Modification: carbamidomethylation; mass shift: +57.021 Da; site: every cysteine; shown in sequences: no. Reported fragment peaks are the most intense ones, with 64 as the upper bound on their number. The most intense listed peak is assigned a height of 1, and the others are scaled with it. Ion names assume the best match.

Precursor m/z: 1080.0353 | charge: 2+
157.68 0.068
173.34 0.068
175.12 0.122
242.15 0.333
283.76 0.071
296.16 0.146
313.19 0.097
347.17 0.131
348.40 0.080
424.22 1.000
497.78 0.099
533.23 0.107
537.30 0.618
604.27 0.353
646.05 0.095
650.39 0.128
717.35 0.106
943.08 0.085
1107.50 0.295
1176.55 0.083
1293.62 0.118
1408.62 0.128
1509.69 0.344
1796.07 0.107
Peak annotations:
424.22  b4
537.30  b5
604.27  y6
1509.69  y14
242.15  int(LQ)
1107.50  y10
296.16  b3
347.17  y3
1408.62  y13
650.39  b6
175.12  y1
1293.62  y12
533.23  y5
717.35  y7
313.19  int(ALQ)
Rank 1: (-17.03)-QALQLLTDSVNEFLAGEGDR (very high, 99%)
Modifications: cyclisation to pyroglutamate on the N-terminus
Bonds covered: 12 of 19
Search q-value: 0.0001
Source protein: 5-oxoprolinase (TRIADDRAFT_30232, B3S6Q0)
Position in protein: 427-446
Neutral mass: 2158.056 Da

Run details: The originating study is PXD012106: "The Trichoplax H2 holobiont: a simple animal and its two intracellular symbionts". The sample originates from Trichoplax sp. H2. Sample conditions: material: whole animals. Peptides were generated by digestion with trypsin. The instrument was Q Exactive, and the fragmentation method was HCD.